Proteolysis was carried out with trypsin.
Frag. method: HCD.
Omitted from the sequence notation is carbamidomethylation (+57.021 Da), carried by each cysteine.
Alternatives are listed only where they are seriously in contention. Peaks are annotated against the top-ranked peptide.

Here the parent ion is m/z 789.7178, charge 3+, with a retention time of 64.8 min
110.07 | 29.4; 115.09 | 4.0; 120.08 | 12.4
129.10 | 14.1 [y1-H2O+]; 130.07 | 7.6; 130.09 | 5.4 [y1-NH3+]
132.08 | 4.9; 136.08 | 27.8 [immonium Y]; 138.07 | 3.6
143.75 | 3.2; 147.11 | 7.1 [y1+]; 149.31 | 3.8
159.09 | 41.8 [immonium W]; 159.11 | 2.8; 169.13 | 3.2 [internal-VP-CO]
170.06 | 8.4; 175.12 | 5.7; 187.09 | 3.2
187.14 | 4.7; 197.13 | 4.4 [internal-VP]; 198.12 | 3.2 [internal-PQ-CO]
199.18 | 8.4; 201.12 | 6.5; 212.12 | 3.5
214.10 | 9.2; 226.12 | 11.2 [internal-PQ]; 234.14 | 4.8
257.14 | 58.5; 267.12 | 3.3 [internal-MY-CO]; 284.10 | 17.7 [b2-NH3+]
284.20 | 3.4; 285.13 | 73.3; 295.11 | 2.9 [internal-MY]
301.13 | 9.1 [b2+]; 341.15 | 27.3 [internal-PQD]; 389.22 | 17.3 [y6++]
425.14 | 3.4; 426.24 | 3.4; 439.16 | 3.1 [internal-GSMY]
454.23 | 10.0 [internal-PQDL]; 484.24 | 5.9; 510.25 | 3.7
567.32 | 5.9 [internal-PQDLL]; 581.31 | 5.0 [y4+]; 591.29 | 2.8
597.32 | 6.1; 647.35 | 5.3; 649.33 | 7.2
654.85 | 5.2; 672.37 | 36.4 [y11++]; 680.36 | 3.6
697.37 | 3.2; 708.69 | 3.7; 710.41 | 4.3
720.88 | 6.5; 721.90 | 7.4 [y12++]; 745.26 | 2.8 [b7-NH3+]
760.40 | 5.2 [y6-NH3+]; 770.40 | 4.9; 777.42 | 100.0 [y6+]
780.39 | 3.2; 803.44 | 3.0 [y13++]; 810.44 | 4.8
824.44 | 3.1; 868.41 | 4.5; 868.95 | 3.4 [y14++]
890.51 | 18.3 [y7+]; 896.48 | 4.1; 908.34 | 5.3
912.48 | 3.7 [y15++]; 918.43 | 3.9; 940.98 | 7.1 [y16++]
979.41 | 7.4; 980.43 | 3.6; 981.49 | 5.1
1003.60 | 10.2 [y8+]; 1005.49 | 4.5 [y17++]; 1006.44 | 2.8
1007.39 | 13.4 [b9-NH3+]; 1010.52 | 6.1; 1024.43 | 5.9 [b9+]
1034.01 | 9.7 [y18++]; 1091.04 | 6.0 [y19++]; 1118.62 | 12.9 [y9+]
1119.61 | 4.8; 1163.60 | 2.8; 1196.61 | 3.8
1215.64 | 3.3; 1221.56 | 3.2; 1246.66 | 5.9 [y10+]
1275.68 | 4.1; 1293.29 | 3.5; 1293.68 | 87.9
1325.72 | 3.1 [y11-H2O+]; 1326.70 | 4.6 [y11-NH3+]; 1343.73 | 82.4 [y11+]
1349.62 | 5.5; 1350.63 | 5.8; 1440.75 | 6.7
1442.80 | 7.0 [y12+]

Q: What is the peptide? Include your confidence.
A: WNGEGSMYVPQDLLPVYRDK, probability 99%
Apparently also in the isolation window: HFPSVNWLISYSK, 2+, precursor 789.41. Ions: 234.14: y2+; 285.13: b2+; 484.24: y4+; 597.32: y5+; 710.41: y6+; 868.41: b7+; 896.48: y7+; 981.49: b8+; 1293.68: y11+; 1440.75: y12+